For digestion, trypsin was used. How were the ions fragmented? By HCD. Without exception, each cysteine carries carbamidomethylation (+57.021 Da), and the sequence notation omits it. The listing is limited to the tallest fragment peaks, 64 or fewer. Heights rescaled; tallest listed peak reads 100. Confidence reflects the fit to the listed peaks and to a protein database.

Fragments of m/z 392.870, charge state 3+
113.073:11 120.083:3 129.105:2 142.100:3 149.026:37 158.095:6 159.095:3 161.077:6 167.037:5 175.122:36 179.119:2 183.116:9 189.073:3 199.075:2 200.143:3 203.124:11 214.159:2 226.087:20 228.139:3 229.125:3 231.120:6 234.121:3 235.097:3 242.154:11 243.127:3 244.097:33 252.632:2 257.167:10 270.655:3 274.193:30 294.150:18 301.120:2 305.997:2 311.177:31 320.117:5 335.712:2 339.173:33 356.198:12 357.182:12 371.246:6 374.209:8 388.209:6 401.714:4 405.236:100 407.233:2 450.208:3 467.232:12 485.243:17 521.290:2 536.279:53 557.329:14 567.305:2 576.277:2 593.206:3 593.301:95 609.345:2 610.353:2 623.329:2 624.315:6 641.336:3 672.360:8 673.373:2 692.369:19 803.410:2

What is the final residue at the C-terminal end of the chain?
R (arginine).

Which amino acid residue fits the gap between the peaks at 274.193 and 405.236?
Observed difference: 131.043. Matching residue: methionine (M). Residue mass: 131.040.

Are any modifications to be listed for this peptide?
None to report.

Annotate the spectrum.
175.122: y1+ +R, 274.193: y2+ +V, 405.236: y3+ +M, 203.124: y3++, 536.279: y4+ +M, 593.301: y5+ +G, 692.369: y6+ +V, 244.097: b2+ +EN, 357.182: b3+ +I, 485.243: b4+ +Q, 641.336: b6+ +VG, 158.095: y1-NH3+, 257.167: y2-NH3+, 388.209: y3-NH3+, 576.277: y5-NH3+, 803.410: y7-NH3+, 226.087: b2-H2O+, 339.173: b3-H2O+, 467.232: b4-H2O+, 623.329: b6-H2O+, 624.315: b6-NH3+, 161.077: GM-CO internal, 189.073: GM internal, 200.143: NI-CO internal, 214.159: IQ-CO internal, 228.139: NI internal, 231.120: MV internal, 242.154: IQ internal, 320.117: GMM internal, 356.198: NIQ internal

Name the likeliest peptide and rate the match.
ENIQVGMMVR
Estimated confidence: very high, 99%